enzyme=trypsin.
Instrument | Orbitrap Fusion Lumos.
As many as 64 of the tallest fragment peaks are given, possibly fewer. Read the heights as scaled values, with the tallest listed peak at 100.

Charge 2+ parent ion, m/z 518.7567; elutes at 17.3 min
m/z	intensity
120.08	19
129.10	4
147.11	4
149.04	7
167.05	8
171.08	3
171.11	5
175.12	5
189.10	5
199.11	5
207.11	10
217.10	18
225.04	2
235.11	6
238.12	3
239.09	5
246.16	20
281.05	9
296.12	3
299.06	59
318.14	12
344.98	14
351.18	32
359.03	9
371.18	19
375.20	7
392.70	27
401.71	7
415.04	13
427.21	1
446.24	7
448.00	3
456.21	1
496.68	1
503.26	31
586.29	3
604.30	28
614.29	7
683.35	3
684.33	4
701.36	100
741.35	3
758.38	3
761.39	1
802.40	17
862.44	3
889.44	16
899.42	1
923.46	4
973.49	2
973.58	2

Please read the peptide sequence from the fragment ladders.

Precursor (2+) at m/z 518.7567: neutral mass 1035.499 Da.

In the y series, reading runs from the C-terminus and begins at water plus a proton (19.018):
y1 175.12: +156.10 = R
y2 246.16: +71.04 = A
y3 375.20: +129.04 = E
y4 446.24: +71.04 = A
y5 503.26: +57.02 = G
y6 604.30: +101.04 = T
y7 701.36: +97.06 = P
y8 802.40: +101.04 = T
y9 889.44: +87.04 = S
MH+ - last y ion: 147.07 = F

Record: peptide FSTPTGAEAR, matched; mass 1035.499 Da, calculated.

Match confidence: 99%
Identified fragments: y(7) at 701.36, y(7)^2 at 351.18, y(5) at 503.26, y(6) at 604.30, y(8)-H2O^2 at 392.70, y(2) at 246.16, F immonium at 120.08, b(2)-H2O at 217.10, y(8) at 802.40, y(9) at 889.44, b(3)-H2O at 318.14, a(2) at 207.11, y(3) at 375.20, y(4) at 446.24, y(8)^2 at 401.71, b(2) at 235.11, y(1) at 175.12, internal TP at 199.11, internal TP-CO at 171.11, y(7)-NH3 at 684.33, y(7)-H2O at 683.35, y(6)-H2O at 586.29, internal PTGAE at 456.21